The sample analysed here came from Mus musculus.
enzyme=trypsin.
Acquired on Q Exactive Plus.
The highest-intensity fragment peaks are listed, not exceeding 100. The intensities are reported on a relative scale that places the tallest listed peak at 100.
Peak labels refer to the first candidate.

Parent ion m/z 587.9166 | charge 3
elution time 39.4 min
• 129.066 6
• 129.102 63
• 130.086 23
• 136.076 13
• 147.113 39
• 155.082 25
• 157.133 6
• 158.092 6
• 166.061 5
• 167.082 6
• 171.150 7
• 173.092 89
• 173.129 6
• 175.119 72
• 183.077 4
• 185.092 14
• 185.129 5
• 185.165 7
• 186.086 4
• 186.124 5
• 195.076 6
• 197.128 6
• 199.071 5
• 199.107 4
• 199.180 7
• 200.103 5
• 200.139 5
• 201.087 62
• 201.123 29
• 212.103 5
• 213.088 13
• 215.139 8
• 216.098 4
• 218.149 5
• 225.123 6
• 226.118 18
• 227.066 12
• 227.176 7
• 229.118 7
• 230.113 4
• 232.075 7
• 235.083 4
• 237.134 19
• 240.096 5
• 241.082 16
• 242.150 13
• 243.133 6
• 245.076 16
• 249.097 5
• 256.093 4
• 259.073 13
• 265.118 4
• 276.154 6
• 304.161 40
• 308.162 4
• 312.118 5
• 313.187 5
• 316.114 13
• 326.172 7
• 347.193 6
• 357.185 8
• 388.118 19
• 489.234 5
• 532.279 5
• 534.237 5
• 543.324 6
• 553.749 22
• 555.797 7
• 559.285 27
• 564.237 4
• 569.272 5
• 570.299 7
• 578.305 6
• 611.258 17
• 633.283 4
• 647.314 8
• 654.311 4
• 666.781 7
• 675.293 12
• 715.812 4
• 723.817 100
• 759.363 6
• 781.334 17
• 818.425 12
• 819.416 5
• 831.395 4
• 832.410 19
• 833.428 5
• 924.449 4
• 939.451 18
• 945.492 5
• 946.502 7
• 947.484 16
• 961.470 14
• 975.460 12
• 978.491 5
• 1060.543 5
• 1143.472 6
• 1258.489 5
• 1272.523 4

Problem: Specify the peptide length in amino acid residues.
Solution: 14 amino acid residues.

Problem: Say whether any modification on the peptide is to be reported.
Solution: None.

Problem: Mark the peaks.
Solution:
175.119: y_1 +R
304.161: y_2 +E
553.749: y_8^2
611.258: y_9^2 +D
675.293: y_10^2 +Q
723.817: y_11^2 +P
781.334: y_12^2 +D
564.237: y_13^3 +E
201.087: b_2 +AE
316.114: b_3 +D
158.092: y_1-NH3
666.781: y_10-NH3^2
183.077: b_2-H2O
173.092: a_2

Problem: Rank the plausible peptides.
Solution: AEDPQDEQERMEER (prob. 99%)